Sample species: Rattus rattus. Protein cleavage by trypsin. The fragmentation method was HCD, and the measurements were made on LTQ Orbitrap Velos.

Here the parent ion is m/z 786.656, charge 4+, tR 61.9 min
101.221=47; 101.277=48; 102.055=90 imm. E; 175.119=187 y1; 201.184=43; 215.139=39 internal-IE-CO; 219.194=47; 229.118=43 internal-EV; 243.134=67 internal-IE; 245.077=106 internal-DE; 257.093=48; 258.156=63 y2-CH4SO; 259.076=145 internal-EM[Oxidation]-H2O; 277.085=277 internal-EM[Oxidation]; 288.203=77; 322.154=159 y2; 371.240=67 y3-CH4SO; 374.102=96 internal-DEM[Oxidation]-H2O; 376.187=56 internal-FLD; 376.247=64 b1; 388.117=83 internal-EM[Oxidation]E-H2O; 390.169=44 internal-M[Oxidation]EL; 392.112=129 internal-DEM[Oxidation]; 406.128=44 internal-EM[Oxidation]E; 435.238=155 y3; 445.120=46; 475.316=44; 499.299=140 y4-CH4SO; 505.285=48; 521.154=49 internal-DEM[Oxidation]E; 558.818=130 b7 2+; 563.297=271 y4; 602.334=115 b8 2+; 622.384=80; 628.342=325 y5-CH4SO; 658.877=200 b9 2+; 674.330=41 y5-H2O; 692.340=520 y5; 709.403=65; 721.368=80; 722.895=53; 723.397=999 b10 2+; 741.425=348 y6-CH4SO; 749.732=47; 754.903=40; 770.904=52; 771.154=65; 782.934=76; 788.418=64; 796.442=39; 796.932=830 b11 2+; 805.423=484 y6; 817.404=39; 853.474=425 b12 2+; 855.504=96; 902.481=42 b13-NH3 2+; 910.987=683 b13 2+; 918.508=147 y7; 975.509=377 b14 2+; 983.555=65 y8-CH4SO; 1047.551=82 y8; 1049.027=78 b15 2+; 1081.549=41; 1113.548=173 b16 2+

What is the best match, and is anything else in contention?
[iTRAQ8plex]-AEVNRIESLEFLDEM[Oxidation]ELLEQLM[Oxidation]R [99%]

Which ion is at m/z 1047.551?
At m/z 1047.551: y8, corresponding to the last 8 residues (ELLEQLMR), charge 1+.